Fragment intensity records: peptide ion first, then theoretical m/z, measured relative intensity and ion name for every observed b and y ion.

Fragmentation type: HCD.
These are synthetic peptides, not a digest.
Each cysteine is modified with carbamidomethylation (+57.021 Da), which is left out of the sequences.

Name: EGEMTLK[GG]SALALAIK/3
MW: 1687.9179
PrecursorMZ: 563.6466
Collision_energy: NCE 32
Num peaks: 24
147.113 330 y1
187.071 100 b2
260.197 230 y2
314.723 70 y6^2
316.114 140 b3
331.234 300 y3
444.318 350 y4
447.154 20 b4
452.216 10 b7^2
514.827 400 y9^2
515.355 879 y5
548.202 50 b5
571.369 140 y10^2
621.893 90 y11^2
628.439 959 y6
661.286 50 b6
687.413 40 y12^2
699.476 390 y7
751.934 10 y13^2
780.445 20 y14^2
786.508 999 y8
903.424 20 b7
1061.493 10 b9
1141.730 20 y10

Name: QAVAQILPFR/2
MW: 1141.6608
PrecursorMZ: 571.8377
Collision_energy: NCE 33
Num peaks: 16
175.119 170 y1
200.103 669 b2
299.171 490 b3
322.187 40 y2
370.208 130 b4
387.237 30 y6^2
419.240 969 y3
498.267 30 b5
532.324 739 y4
611.351 20 b6
645.408 769 y5
724.435 50 b7
773.467 549 y6
844.504 999 y7
943.572 599 y8
1014.609 100 y9

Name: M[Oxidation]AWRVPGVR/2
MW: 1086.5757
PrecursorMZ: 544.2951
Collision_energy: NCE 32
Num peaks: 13
175.119 999 y1
219.080 150 b2
342.219 40 y6^2
405.159 70 b3
428.262 539 y4
435.259 80 y7^2
457.239 40 b8^2
470.777 120 y8^2
527.330 330 y5
561.260 90 b4
660.329 160 b5
814.403 90 b7
913.471 450 b8

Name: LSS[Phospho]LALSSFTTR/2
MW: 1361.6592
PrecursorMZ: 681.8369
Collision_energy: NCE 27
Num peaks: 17
175.119 30 y1
201.123 100 b2
276.167 30 y2
368.122 80 b3
377.214 80 y3
441.738 20 y8^2
524.283 130 y4
552.243 90 b5
611.315 320 y5
625.295 10 y11^2
665.327 10 b6
698.347 989 y6
811.431 999 y7
882.468 699 y8
995.552 120 y9
1162.550 80 y10
1249.582 20 y11